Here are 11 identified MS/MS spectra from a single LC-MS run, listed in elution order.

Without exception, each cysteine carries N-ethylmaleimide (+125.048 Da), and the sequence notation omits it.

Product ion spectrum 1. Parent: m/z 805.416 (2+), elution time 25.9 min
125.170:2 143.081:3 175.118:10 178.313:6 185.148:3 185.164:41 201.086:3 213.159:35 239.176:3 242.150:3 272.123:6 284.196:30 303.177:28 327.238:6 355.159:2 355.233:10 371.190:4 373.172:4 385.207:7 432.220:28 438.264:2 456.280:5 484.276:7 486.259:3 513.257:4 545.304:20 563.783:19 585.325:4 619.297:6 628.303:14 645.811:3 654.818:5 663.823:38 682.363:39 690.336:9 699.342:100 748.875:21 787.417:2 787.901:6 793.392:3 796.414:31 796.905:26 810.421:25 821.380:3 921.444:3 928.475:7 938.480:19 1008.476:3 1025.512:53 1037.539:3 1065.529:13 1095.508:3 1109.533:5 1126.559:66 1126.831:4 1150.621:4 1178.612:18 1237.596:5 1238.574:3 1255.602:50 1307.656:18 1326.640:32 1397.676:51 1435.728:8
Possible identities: {"LVAAETSQQHLEQR": 0.99}
What each peak is: [(699.342, "y12^2"), (1126.559, "y9"), (1025.512, "y8"), (1397.676, "y12"), (1255.602, "y10"), (185.164, "a2"), (682.363, "y5"), (663.823, "y11^2"), (213.159, "b2"), (1326.640, "y11"), (796.414, "prec-H2O^2"), (284.196, "b3"), (432.220, "y3"), (303.177, "y2"), (796.905, "prec-NH3^2"), (810.421, "y6"), (748.875, "y13^2"), (545.304, "y4"), (938.480, "y7"), (563.783, "y9^2"), (1178.612, "b11"), (1307.656, "b12"), (628.303, "y10^2"), (1065.529, "b10"), (175.118, "y1"), (355.233, "b4"), (690.336, "y12-H2O^2"), (1435.728, "b13"), (928.475, "b9"), (484.276, "b5"), (619.297, "y10-H2O^2"), (272.123, "internal AAE"), (327.238, "a4"), (654.818, "y11-H2O^2"), (1237.596, "y10-H2O"), (1109.533, "y9-NH3"), (456.280, "a5"), (585.325, "b6"), (1150.621, "a11"), (513.257, "y8^2"), (371.190, "internal LEQ"), (373.172, "internal AAET"), (1008.476, "y8-NH3"), (1238.574, "y10-NH3"), (793.392, "y6-NH3"), (242.150, "internal VAA"), (143.081, "internal AA"), (1037.539, "a10"), (201.086, "internal AE")]

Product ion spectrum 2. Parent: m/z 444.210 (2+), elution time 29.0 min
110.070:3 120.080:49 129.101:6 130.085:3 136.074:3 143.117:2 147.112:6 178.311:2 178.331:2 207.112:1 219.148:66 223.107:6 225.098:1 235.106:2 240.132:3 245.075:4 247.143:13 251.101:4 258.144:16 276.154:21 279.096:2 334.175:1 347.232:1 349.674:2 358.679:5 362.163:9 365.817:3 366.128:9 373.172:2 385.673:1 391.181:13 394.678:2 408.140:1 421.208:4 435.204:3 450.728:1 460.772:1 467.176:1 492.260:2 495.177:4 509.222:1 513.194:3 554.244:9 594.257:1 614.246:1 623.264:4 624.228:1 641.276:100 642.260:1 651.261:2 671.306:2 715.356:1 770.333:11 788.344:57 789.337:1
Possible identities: {"VFSYDEK": 0.99}
What each peak is: [(641.276, "y5"), (219.148, "a2"), (788.344, "y6"), (120.080, "immonium F"), (276.154, "y2"), (258.144, "y2-H2O"), (391.181, "y3"), (247.143, "b2"), (770.333, "y6-H2O"), (554.244, "y4"), (366.128, "internal SYD"), (147.112, "y1"), (129.101, "y1-H2O"), (223.107, "internal SY-CO"), (245.075, "internal DE"), (623.264, "y5-H2O"), (251.101, "internal SY"), (130.085, "y1-NH3"), (435.204, "prec-H2O^2"), (513.194, "internal FSYD"), (136.074, "immonium Y"), (235.106, "internal FS"), (279.096, "internal YD"), (394.678, "y6^2"), (373.172, "y3-H2O"), (334.175, "b3"), (207.112, "internal FS-CO"), (408.140, "internal YDE"), (385.673, "y6-H2O^2"), (594.257, "b5-H2O")]

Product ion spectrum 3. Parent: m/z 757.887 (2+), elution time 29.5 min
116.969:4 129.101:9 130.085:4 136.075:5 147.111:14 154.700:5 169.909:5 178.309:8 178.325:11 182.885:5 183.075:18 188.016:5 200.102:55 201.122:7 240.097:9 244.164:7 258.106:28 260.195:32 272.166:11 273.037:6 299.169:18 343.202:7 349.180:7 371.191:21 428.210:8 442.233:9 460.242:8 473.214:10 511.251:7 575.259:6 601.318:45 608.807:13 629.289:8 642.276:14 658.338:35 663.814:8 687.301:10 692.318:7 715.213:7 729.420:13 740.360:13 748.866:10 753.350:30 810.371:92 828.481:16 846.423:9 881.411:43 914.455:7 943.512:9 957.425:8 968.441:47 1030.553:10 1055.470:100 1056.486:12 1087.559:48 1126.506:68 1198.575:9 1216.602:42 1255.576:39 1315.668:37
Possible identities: {"AQVEGSDVKPEDIK": 0.99}
What each peak is: [(200.102, "b2"), (1087.559, "y10"), (601.318, "y5"), (1216.602, "y11"), (1255.576, "b12"), (1315.668, "y12"), (658.338, "y12^2"), (260.195, "y2"), (183.075, "b2-NH3"), (299.169, "b3"), (828.481, "y7"), (147.111, "y1"), (608.807, "y11^2"), (729.420, "y6"), (1030.553, "y9"), (687.301, "b7"), (943.512, "y8"), (129.101, "y1-H2O"), (1198.575, "y11-H2O"), (428.210, "b4"), (914.455, "b9"), (130.085, "y1-NH3")]
Apparently also in the isolation window: STSLASSAGPSGYSSR, 2+, precursor 757.86. Ions: y3 349.180, b5 460.242, y7 753.350, y8 810.371, y9 881.411, y10 968.441, y11 1055.470, y12 1126.506

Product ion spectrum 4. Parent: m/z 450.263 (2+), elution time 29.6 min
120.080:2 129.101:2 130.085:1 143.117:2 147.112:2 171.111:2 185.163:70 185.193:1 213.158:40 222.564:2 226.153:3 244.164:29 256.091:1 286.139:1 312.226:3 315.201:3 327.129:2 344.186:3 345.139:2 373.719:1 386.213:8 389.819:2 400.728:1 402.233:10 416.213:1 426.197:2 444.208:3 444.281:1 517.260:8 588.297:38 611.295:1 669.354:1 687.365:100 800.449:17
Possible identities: {"VLVADSAPK": 0.99}
What each peak is: [(687.365, "y7"), (185.163, "a2"), (213.158, "b2"), (588.297, "y6"), (244.164, "y2"), (800.449, "y8"), (402.233, "y4"), (517.260, "y5"), (344.186, "y7^2"), (226.153, "y2-H2O"), (312.226, "b3"), (315.201, "y3"), (147.112, "y1"), (129.101, "y1-H2O"), (171.111, "internal VA"), (345.139, "internal ADSA"), (143.117, "internal VA-CO"), (400.728, "y8^2"), (669.354, "y7-H2O"), (130.085, "y1-NH3"), (286.139, "y6-NH3^2")]

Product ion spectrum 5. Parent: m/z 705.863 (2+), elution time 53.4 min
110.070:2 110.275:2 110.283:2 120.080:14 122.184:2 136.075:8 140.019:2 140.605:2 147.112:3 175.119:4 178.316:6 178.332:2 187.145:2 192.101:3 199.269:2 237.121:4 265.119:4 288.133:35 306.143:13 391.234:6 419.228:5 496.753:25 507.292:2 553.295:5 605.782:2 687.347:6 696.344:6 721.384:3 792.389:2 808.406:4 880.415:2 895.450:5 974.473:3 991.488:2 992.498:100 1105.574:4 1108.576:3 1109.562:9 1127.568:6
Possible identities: {"ASFLPSSSSTALSR": 0.90}
What each peak is: [(992.498, "y10"), (288.133, "b3-H2O"), (496.753, "y10^2"), (120.080, "immonium F"), (306.143, "b3"), (391.234, "a4"), (553.295, "y11^2"), (895.450, "y9"), (419.228, "b4"), (808.406, "y8"), (175.119, "y1"), (1105.574, "y11"), (721.384, "y7")]

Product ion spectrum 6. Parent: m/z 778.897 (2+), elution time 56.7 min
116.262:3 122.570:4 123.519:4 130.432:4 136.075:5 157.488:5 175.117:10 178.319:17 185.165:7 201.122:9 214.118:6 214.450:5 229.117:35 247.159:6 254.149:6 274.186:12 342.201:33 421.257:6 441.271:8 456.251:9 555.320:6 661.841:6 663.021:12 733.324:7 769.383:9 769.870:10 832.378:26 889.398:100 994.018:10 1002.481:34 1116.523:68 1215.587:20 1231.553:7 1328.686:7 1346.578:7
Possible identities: {"VELVNLGGGEGEEVR": 0.99}
What each peak is: [(889.398, "y9"), (1116.523, "y11"), (229.117, "b2"), (1002.481, "y10"), (342.201, "b3"), (832.378, "y8"), (1215.587, "y12"), (274.186, "y2"), (175.117, "y1"), (201.122, "a2"), (441.271, "b4"), (1328.686, "y13"), (214.118, "internal VN")]

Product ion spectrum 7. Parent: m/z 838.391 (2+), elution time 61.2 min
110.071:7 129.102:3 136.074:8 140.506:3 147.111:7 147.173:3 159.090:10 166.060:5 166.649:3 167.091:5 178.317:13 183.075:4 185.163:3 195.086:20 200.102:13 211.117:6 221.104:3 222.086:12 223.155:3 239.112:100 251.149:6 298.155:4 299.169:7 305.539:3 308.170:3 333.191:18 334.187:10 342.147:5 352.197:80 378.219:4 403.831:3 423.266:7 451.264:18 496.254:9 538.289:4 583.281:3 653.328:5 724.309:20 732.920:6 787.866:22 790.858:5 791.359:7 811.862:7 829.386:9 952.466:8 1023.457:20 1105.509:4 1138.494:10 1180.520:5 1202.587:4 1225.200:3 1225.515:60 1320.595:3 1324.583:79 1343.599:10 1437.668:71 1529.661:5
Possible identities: {"THLVSDGEICYWK": 0.99}
What each peak is: [(239.112, "b2"), (352.197, "b3"), (1324.583, "y10"), (1437.668, "y11"), (1225.515, "y9"), (787.866, "y12^2"), (724.309, "y4"), (1023.457, "y7"), (451.264, "b4"), (333.191, "y2"), (1138.494, "y8"), (334.187, "b3-H2O"), (159.090, "immonium W"), (1343.599, "b11"), (496.254, "y3"), (829.386, "prec-H2O^2"), (952.466, "b9"), (136.074, "immonium Y"), (110.071, "immonium H"), (147.111, "y1"), (211.117, "a2"), (251.149, "internal HL"), (653.328, "b6"), (1529.661, "b12"), (342.147, "internal IC"), (1180.520, "b10"), (538.289, "b5"), (129.102, "y1-H2O"), (223.155, "internal HL-CO"), (221.104, "b2-H2O")]

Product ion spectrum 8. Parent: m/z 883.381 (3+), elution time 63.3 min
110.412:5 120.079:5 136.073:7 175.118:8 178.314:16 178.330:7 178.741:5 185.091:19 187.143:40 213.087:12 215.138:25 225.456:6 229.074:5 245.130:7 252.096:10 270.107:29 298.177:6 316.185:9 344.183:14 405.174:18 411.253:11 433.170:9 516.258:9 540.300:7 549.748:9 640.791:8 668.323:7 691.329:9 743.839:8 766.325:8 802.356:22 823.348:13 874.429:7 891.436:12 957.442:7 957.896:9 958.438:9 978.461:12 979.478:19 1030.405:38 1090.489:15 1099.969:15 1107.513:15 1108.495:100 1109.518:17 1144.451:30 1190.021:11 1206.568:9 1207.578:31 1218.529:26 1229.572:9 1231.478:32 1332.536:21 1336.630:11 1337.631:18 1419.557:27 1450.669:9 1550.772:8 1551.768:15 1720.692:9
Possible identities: {"DPGYSTLGHSTLSTSNCGNDCLR": 0.99}
What each peak is: [(1108.495, "y19^2"), (187.143, "internal TL-CO"), (1030.405, "y7"), (1231.478, "y9"), (1144.451, "y8"), (270.107, "b3"), (1419.557, "y11"), (1218.529, "y21^2"), (215.138, "internal TL"), (802.356, "y6"), (1332.536, "y10"), (185.091, "a2"), (405.174, "a4"), (1099.969, "y19-NH3^2"), (213.087, "b2"), (1190.021, "y20^2"), (252.096, "b3-H2O"), (1720.692, "y14"), (549.748, "b11-H2O^2"), (433.170, "b4"), (516.258, "y3"), (1229.572, "b12"), (957.896, "y16^2"), (175.118, "y1"), (743.839, "b15-H2O^2"), (136.073, "immonium Y")]

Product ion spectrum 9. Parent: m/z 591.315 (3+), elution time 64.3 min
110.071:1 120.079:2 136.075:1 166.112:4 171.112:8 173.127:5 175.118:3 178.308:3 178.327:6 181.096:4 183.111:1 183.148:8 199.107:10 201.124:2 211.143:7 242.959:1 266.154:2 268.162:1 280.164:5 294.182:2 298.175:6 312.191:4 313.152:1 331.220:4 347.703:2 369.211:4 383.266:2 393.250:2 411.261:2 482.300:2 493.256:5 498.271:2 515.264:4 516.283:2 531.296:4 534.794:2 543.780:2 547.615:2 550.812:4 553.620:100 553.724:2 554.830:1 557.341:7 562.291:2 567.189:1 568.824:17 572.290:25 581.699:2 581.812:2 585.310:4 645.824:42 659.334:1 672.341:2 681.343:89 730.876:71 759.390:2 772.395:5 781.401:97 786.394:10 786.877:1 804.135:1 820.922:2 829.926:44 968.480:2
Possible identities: {"IPTVAFGTPLEDAERR": 0.99}
What each peak is: [(553.620, "y15^3"), (781.401, "y14^2"), (681.343, "y12^2"), (730.876, "y13^2"), (829.926, "y15^2"), (645.824, "y11^2"), (572.290, "y10^2"), (199.107, "internal PT"), (183.148, "a2"), (171.112, "internal VA"), (211.143, "b2"), (298.175, "internal PTV"), (493.256, "y8^2"), (173.127, "internal TV-CO"), (280.164, "internal PTV-H2O"), (772.395, "y14-H2O^2"), (369.211, "internal PTVA"), (166.112, "y2^2"), (181.096, "internal PT-H2O"), (585.310, "prec-H2O^3"), (331.220, "y2"), (312.191, "b3"), (531.296, "y4"), (175.118, "y1"), (294.182, "b3-H2O"), (968.480, "y8-NH3"), (820.922, "y15-H2O^2"), (201.124, "internal TV"), (543.780, "y9^2"), (411.261, "b4"), (516.283, "internal PTVAF"), (672.341, "y12-H2O^2"), (482.300, "b5"), (393.250, "b4-H2O"), (120.079, "immonium F"), (383.266, "a4"), (266.154, "y4^2"), (183.111, "internal TV-H2O")]

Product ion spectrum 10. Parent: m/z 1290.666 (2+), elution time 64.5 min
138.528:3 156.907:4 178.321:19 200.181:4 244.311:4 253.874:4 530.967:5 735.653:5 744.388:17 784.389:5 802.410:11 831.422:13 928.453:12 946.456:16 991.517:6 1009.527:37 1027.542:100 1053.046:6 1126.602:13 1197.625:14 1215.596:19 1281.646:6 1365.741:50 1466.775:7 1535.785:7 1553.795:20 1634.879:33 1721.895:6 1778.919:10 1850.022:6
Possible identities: {"AFSGISPAAGSPATPAAVPVSPAAEAASK": 0.90}
What each peak is: [(1027.542, "y11"), (1365.741, "y15"), (1009.527, "y23^2"), (1634.879, "y18"), (1553.795, "b18"), (1215.596, "b14"), (744.388, "y8"), (946.456, "b11"), (1197.625, "y13"), (831.422, "y9"), (1126.602, "y12"), (928.453, "b11-H2O"), (802.410, "b9"), (1778.919, "y20"), (1466.775, "y16"), (1535.785, "b18-H2O"), (1053.046, "y24^2"), (1281.646, "prec-H2O^2"), (1721.895, "y19"), (784.389, "b9-H2O")]

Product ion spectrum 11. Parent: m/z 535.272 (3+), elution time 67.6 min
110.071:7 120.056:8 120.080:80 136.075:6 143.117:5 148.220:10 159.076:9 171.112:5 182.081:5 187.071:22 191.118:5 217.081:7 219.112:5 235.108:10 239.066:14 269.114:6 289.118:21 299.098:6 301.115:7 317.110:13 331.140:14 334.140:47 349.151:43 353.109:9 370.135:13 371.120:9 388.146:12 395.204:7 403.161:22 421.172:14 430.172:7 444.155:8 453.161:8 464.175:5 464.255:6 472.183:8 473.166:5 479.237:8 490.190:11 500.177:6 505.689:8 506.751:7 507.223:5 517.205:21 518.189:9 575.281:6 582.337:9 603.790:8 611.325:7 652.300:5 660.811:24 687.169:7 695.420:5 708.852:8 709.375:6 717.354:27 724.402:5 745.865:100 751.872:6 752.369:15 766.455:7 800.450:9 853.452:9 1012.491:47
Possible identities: {"LGLNGHPMEFLGYR": 0.99}
What each peak is: [(745.865, "y13^2"), (120.080, "immonium F"), (1012.491, "y8"), (717.354, "y12^2"), (660.811, "y11^2"), (603.790, "y10^2"), (110.071, "immonium H"), (395.204, "y3"), (506.751, "y8^2"), (575.281, "y9^2"), (136.075, "immonium Y"), (652.300, "y11-NH3^2"), (171.112, "b2"), (143.117, "a2")]

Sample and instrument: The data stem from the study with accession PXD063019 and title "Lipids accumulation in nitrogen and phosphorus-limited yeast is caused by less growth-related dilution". Species in the dataset: Yarrowia lipolytica and Rhodotorula toruloides. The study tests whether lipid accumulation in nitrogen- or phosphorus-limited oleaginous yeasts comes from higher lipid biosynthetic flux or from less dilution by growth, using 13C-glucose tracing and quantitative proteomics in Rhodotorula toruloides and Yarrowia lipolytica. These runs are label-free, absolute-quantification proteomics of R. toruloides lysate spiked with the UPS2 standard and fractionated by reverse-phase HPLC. Experimental condition: strain: IFO0880; material: cells; method: label-free data-dependent acquisition, Orbitrap Fusion Lumos. Peptides were produced with trypsin as the protease. Which fragmentation method? HCD.